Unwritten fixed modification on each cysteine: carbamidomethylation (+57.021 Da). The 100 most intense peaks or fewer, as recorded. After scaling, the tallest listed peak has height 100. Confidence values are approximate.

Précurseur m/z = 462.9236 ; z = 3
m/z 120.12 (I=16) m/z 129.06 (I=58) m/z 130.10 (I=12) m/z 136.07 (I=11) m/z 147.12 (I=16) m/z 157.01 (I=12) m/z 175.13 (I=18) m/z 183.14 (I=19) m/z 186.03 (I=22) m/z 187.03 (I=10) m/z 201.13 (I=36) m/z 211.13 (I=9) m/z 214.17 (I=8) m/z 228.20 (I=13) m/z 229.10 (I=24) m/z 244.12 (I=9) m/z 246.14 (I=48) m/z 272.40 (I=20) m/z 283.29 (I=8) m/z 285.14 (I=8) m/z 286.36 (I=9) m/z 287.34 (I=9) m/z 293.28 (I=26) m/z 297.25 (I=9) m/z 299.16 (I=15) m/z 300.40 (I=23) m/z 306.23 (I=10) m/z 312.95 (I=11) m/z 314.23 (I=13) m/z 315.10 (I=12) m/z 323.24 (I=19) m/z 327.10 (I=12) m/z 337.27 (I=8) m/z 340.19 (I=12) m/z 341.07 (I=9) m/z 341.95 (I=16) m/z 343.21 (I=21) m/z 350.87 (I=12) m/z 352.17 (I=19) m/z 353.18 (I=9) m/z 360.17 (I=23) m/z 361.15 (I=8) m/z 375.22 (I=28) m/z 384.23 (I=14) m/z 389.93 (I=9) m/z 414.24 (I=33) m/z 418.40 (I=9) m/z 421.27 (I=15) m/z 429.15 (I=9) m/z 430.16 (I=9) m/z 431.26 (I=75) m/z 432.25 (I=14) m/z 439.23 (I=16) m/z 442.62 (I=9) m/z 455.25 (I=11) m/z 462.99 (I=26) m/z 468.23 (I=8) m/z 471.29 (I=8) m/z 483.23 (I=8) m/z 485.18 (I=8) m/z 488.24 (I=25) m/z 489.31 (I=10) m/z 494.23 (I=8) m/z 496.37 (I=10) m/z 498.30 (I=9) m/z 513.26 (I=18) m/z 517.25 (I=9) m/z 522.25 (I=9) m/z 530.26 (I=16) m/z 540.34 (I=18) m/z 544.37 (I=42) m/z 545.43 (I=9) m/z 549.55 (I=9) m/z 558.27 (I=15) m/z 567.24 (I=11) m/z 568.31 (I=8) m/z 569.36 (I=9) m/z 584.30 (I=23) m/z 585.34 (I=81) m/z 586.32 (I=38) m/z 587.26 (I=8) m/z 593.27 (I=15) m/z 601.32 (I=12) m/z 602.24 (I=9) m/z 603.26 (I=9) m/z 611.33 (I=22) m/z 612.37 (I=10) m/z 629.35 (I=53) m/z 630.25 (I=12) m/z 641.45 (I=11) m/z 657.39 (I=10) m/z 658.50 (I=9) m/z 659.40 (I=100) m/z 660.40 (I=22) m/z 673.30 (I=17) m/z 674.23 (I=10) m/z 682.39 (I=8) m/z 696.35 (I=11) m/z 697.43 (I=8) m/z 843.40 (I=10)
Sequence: VKADGTGVDLANVK (confident)
Modified residues: none
Explained intensity: 33%
Backbone bonds with an ion: 11 of 13
Order taken from the database: V1-K2, T6-G7
Matched peaks: 129.06: y1-H2O | 147.12: y1 | 211.13: b2-NH3 | 228.20: b2 | 246.14: y2 | 299.16: b3 | 343.21: y3-NH3 | 360.17: y3 | 414.24: b4 | 431.26: y4 | 432.25: y4 iso1 | 471.29: b5 | 544.37: y5 | 545.43: y5 iso1 | 629.35: b7 | 630.25: b7 iso1 | 659.40: y6 | 660.40: y6 iso1 | 843.40: b9

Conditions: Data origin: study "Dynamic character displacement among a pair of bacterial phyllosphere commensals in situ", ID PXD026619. Species in the dataset: Rhizobium sp. Leaf68 and Sphingomonas sp. Leaf257. The sample was digested using trypsin. Spectra were acquired by HCD fragmentation; the instrument was Orbitrap Fusion. Fragment tolerance: 0.5 m/z.